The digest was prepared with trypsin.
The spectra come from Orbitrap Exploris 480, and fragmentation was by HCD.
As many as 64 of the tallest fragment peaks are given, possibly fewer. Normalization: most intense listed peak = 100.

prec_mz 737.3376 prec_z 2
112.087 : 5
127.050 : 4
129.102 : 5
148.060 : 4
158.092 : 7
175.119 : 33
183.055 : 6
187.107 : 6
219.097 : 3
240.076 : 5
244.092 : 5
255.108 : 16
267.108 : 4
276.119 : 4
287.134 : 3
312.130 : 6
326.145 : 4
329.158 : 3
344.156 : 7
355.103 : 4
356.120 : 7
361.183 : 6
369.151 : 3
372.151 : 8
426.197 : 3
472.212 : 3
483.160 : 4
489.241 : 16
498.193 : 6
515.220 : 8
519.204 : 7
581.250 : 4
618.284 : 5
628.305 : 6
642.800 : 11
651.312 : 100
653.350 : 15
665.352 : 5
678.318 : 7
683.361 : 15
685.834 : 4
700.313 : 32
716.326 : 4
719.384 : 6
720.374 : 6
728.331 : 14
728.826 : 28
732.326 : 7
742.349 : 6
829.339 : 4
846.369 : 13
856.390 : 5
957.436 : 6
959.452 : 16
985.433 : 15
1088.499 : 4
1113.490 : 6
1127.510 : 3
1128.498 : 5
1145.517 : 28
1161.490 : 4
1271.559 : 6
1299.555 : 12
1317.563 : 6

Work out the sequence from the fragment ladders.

Precursor m/z 737.3376, charge 2+, neutral mass 1472.661 Da.

y ions read from the C-terminal end; the starting point is water plus a proton (19.018):
y1 175.119: +156.101 = R
y ion 361.183: +186.064 = a gap, perhaps W, or A + D, or E + G
y ion 489.241: +128.058 = Q
y ion 618.284: +129.043 = E
y ion 732.326: +114.042 = N
y ion 846.369: +114.043 = N
y ion 959.452: +113.083 = L/I
y ion 1088.499: +129.047 = E
y ion 1145.517: +57.018 = G
Last y -> MH+ (whole peptide): 328.15 = residues left unassigned

We read the b series from the N-terminus, starting from a proton (1.007):
b ion 329.158: +328.151 = residues left unassigned
b ion 515.220: +186.062 = a gap, perhaps W, or A + D, or E + G
b ion 628.305: +113.085 = L/I
b ion 742.349: +114.044 = N
b ion 856.390: +114.041 = N
b ion 985.433: +129.043 = E
b ion 1113.490: +128.057 = Q
b ion 1299.555: +186.065 = a gap, perhaps W, or A + D, or E + G
Beyond the last b ion, up to the whole peptide (MH+, less water): 156.10 = R

Putting the steps together: <328.151>GELNNEQ<186.065>R. This is not a full sequence. L is written for L/I.

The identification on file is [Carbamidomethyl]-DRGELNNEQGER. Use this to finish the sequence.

328.151: [Carbamidomethyl]-DR, 328.150 by calculation
186.065: GE, 186.064 by calculation
Its calculated mass is 1472.660 Da, and the precursor gives 1472.661.

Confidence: 85%
Annotation: 112.087: R-NH3 immonium, 158.092: y1-NH3, 175.119: y1, 244.092: NE internal, 287.134: y2-NH3, 312.130: b2-NH3, 329.158: b2, 344.156: y3-NH3, 361.183: y3, 369.151: b3-NH3, 372.151: NEQ internal, 472.212: y4-NH3, 489.241: y4, 498.193: b4-NH3, 515.220: b4, 618.284: y5, 628.305: b5, 642.800: y11-NH3++, 651.312: y11++, 728.331: prec-H2O++, 728.826: prec-NH3++, 732.326: y6, 742.349: b6, 829.339: y7-NH3, 846.369: y7, 856.390: b7, 957.436: a8, 959.452: y8, 985.433: b8, 1088.499: y9, 1113.490: b9, 1127.510: y10-H2O, 1128.498: y10-NH3, 1145.517: y10, 1271.559: a11, 1299.555: b11